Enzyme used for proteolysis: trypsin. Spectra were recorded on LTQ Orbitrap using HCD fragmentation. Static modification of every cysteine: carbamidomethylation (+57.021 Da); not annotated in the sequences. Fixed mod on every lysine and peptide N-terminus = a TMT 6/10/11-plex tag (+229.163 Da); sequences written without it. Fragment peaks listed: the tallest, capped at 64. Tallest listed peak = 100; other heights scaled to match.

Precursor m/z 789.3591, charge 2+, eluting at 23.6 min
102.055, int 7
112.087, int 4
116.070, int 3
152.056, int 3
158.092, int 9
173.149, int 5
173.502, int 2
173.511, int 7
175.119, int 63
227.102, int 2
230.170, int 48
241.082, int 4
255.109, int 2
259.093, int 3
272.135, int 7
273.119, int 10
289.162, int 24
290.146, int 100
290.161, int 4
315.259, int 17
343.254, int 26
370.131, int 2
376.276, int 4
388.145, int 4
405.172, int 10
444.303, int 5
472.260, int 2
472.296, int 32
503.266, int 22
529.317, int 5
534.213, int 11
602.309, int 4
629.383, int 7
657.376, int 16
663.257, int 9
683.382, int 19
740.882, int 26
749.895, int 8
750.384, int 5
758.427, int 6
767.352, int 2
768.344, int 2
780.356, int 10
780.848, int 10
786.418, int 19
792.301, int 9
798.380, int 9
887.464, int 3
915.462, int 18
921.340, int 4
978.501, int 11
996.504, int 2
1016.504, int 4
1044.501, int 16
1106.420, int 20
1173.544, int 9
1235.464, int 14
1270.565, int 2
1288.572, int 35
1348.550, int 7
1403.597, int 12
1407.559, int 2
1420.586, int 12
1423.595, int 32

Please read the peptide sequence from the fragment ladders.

At charge 2+, a precursor m/z of 789.3591 gives a neutral mass of 1576.704 Da.

y ladder from the C-terminus, baseline water + proton = 19.018:
y1 175.119: +156.101 = R
y2 290.146: +115.027 = a mass that would fit D
y3 405.172: +115.026 = D
y4 534.213: +129.041 = E
y5 663.257: +129.044 = E
y6 792.301: +129.044 = E
y7 921.340: +129.039 = E
y9 1106.420: +185.080 = a gap that may be A + N, or G + Q (this step gives no order)
y10 1235.464: +129.044 = E
From the end of the y ladder to the whole peptide (MH+): 342.25 = L/I with the terminal +229.16

b ladder as read from the N-terminus, with a proton (1.007) as the base:
b1 343.254: +342.247 = L/I with the terminal +229.16
b2 472.296: +129.042 = E
b3 529.317: +57.021 = G
b4 657.376: +128.059 = Q
b5 786.418: +129.042 = E
b6 915.462: +129.044 = E
b7 1044.501: +129.039 = E
b8 1173.544: +129.043 = E
b9 1288.572: +115.028 = D
b10 1403.597: +115.025 = a mass that would fit D
Remainder from the last b ion to MH+ minus water: 156.10 = R

That gives LEGQEEEED{115.025}R; these steps do not settle the rest. L stands for leucine or isoleucine, which have the same mass.

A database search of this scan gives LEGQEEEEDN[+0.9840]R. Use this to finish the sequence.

115.025 = N[+0.9840] (calculated 115.027)
Calculated mass 1576.706 Da; observed 1576.704 Da.

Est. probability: 99%
Marked peaks: y1 = 175.119 | y2 = 290.146 | y3 = 405.172 | y4 = 534.213 | y5 = 663.257 | y6 = 792.301 | y7 = 921.340 | y9 = 1106.420 | y10 = 1235.464 | b1 = 343.254 | b2 = 472.296 | b3 = 529.317 | b4 = 657.376 | b5 = 786.418 | b6 = 915.462 | b7 = 1044.501 | b8 = 1173.544 | b9 = 1288.572 | b10 = 1403.597 | y1-NH3 = 158.092 | y2-H2O = 272.135 | y2-NH3 = 273.119 | y3-NH3 = 388.145 | b9-H2O = 1270.565 | a1 = 315.259 | a2 = 444.303 | a4 = 629.383 | a5 = 758.427 | a6 = 887.464 | a7 = 1016.504 | prec-H2O^2 = 780.356 | prec-NH3^2 = 780.848 | internal EE-H2O = 241.082 | internal EE = 259.093 | immonium E = 102.055 | immonium R-NH3 = 112.087 | cleaved tag = 230.170